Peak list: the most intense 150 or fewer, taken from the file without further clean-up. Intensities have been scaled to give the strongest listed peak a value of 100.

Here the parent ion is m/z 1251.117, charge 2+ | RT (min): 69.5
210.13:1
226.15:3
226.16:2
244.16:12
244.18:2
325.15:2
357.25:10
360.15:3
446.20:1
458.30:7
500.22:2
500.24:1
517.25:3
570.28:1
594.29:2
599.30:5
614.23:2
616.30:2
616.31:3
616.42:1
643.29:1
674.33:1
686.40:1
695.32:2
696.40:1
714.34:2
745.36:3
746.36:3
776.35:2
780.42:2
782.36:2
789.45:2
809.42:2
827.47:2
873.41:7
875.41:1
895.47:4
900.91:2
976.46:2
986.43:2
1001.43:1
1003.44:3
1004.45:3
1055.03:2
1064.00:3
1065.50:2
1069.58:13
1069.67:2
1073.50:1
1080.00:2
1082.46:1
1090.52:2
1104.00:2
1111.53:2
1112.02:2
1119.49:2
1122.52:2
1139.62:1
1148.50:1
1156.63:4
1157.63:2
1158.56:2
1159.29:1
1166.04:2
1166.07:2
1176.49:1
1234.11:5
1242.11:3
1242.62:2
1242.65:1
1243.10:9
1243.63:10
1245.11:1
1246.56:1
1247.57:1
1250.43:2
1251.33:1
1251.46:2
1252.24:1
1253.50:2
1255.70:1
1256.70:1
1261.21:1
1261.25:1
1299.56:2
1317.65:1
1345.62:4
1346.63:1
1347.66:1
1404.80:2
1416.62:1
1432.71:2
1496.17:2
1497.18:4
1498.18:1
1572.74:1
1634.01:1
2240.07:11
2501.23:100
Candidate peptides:
1) AVSQMVEQMNQVSPQGTEVTLPK [0.99]
PTMs: none
Chemical formula: C105H177N29O37S2
Explained intensity: 58%
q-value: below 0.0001
Order taken from the database: A1-V2, S3-M5, N10-Q11, P14-T17, E18-V19, P22-K23
Assigned peaks:
mz,ion
244.16,y2
357.25,y3
458.30,y4
686.40,y6
1069.58,y10
1156.63,y11
1255.70,y12
1166.07,y21²⁺
517.25,b5
616.31,b6
745.36,b7
873.41,b8
1004.45,b9
1246.56,b11
1345.62,b12
226.16,y2-H2O
827.47,y8-NH3
1139.62,y11-NH3
500.22,b5-NH3
986.43,b9-H2O
2240.07,b21-H2O
1242.11,precursor-H2O²⁺
2501.23,precursor
1157.63,y11 isotope
1242.62,precursor-H2O²⁺ isotope
1247.57,b11 isotope
1346.63,b12 isotope

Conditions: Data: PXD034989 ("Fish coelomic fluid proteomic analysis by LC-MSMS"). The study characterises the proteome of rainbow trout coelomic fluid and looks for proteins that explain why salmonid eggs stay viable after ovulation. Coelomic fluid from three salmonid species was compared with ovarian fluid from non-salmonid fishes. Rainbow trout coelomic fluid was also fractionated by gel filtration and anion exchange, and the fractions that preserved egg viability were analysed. The proteins were cleaved with trypsin. The instrument was timsTOF Pro.